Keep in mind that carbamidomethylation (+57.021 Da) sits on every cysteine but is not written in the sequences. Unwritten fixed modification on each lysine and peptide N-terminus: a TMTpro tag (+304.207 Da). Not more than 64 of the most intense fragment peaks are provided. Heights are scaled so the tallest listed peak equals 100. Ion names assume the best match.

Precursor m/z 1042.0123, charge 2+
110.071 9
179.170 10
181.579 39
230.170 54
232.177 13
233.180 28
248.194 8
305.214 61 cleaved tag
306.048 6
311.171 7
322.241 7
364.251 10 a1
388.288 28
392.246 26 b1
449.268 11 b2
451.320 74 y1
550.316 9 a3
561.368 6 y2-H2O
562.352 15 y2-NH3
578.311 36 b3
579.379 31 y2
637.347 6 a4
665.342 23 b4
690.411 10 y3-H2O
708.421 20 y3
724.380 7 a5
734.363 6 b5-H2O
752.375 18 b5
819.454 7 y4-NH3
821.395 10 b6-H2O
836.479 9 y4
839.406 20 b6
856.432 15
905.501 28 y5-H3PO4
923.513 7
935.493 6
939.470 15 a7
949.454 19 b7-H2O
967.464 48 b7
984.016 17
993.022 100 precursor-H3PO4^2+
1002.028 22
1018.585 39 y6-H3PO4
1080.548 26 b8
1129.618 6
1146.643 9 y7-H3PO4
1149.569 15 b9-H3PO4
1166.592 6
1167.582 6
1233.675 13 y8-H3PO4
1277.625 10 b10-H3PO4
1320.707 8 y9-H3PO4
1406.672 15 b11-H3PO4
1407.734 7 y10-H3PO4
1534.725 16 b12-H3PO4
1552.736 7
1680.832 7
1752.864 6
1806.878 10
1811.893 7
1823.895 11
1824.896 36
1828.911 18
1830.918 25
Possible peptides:
1) SGESSSQLS[+79.9663]QEQK (prob. 0.99)
Monoisotopic mass: 2082.0127 Da; Precursor mass error: -1.3 ppm; Matched intensity: 65%; Cleavages seen: 12 of 12; Protein match: Protein phosphatase 1 regulatory subunit 21 (Ppp1r21, Q3TDD9); Position in protein: 93-105; Observed mass: 2082.010 Da

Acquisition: Sample: Mus musculus. The study asks how the Parkinson's disease-linked LRRK2 G2019S variant, and a kinase-dead D1994A mutant, change LRRK2 substrate phosphorylation in mouse bone marrow-derived macrophages after lysosomal damage. Wild-type and mutant macrophages, untreated or treated with LLOMe, were compared by TMTpro 16-plex proteomics and phosphoproteomics with four replicates per condition. enzyme=trypsin. Instrument: Orbitrap Eclipse (fragmentation by HCD).